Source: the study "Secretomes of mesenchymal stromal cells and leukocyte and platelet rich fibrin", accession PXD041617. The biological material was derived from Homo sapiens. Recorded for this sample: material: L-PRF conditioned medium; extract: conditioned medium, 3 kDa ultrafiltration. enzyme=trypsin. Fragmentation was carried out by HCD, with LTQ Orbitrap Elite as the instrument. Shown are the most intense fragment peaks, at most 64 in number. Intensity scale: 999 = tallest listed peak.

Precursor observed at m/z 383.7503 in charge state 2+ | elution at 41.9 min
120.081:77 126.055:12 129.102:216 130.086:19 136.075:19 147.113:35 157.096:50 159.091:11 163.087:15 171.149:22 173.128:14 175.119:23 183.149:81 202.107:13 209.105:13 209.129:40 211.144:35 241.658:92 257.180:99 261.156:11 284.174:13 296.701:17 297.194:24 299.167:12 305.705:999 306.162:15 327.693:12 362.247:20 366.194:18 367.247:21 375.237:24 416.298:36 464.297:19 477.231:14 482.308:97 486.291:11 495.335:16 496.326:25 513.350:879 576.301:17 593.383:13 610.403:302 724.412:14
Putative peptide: GVPLKPR
Est. probability: 75%
Measured neutral mass: 765.486 Da
Assignments:
120.081 77 none
126.055 12 none
129.102 216 a2
130.086 19 none
136.075 19 none
147.113 35 none
157.096 50 b2
159.091 11 none
163.087 15 none
171.149 22 none
173.128 14 none
175.119 23 y1
183.149 81 int(PL-CO)
202.107 13 none
209.105 13 none
209.129 40 none
211.144 35 int(PL)
241.658 92 none
257.180 99 y4++
261.156 11 none
284.174 13 none
296.701 17 none
297.194 24 y5-NH3++
299.167 12 none
305.705 999 y5++
306.162 15 none
327.693 12 none
362.247 20 none
366.194 18 none
367.247 21 none
375.237 24 precursor-NH3++
416.298 36 none
464.297 19 none
477.231 14 none
482.308 97 none
486.291 11 none
495.335 16 b5
496.326 25 y4-NH3
513.350 879 y4
576.301 17 none
593.383 13 y5-NH3
610.403 302 y5
724.412 14 none